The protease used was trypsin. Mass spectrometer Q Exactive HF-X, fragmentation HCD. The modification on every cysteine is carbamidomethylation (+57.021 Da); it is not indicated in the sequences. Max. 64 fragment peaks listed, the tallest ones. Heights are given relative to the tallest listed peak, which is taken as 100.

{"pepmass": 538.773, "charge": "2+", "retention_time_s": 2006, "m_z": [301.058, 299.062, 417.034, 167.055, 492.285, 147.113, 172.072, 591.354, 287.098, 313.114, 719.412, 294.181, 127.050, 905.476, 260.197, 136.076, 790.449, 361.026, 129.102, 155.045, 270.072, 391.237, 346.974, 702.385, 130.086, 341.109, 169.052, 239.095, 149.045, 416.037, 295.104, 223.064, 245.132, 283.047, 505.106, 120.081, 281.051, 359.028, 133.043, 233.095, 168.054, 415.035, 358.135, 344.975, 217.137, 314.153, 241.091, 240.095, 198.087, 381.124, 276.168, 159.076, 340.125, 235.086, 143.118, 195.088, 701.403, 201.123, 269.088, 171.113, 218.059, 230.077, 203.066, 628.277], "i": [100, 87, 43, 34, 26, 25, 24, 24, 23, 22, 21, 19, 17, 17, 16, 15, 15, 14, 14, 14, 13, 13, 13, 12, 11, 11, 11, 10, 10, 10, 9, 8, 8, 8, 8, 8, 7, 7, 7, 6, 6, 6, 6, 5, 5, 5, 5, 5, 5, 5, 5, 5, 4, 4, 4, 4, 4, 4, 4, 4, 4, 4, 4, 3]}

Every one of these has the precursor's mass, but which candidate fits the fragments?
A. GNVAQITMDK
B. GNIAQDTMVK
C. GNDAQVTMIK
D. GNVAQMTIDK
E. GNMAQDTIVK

Best fit: C

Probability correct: 0.99
Peak identities:
147.113 → y1
260.197 → y2
391.237 → y3
492.285 → y4
591.354 → y5
719.412 → y6
790.449 → y7
905.476 → y8
172.072 → b2
287.098 → b3
358.135 → b4
129.102 → y1-H2O
130.086 → y1-NH3
701.403 → y6-H2O
702.385 → y6-NH3
155.045 → b2-NH3
269.088 → b3-H2O
270.072 → b3-NH3
340.125 → b4-H2O
341.109 → b4-NH3